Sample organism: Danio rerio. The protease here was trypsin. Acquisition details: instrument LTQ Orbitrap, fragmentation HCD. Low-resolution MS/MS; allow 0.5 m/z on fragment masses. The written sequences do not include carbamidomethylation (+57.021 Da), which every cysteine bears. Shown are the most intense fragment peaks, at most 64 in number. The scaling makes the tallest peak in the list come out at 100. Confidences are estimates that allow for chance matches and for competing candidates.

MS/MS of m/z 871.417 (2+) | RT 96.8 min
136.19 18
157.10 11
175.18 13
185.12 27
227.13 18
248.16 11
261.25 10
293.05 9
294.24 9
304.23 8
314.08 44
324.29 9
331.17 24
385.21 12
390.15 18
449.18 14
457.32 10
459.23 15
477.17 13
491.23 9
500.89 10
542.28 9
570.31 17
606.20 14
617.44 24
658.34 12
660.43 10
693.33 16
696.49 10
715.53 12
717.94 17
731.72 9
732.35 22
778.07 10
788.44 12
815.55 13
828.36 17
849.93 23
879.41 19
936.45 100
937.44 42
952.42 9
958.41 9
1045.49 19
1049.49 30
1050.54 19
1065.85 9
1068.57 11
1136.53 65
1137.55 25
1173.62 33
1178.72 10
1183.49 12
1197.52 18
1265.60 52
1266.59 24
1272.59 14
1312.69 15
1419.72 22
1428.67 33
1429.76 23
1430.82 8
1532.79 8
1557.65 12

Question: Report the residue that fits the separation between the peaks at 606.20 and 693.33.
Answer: Spacing 87.13 -> serine (S), residue mass 87.03.

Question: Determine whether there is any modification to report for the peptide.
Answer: No modification to report.

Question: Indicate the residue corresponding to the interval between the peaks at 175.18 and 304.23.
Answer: Gap 129.05: glutamate (E), residue mass 129.04.

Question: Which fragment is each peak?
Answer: y1 (175.18); y2 (304.23); y5 (617.44); y6 (732.35); y7 (879.41); y8 (936.45); y9 (1049.49); y10 (1136.53); y11 (1265.60); y12 (1428.67); y13 (1557.65); b2 (185.12); b3 (314.08); b4 (477.17); b5 (606.20); b6 (693.33); y3-H2O (385.21); b4-H2O (459.23); a4 (449.18); a2 or y1-H2O (157.10); y8 M+1 (937.44); y9 M+1 (1050.54); y10 M+1 (1137.55); y11 M+1 (1266.59); y12 M+1 (1429.76)

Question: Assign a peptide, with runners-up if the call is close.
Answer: SPEYESLGFDLTVER (0.99)

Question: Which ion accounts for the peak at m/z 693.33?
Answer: The peak at m/z 693.33 comes from b6, that is, the first 6 residues (SPEYES), charge 1+.

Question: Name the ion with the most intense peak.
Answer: That peak, m/z 936.45, is y8: the last 8 residues (GFDLTVER), charge 1+.

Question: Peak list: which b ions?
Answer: b2, b3, b4, b5 and b6.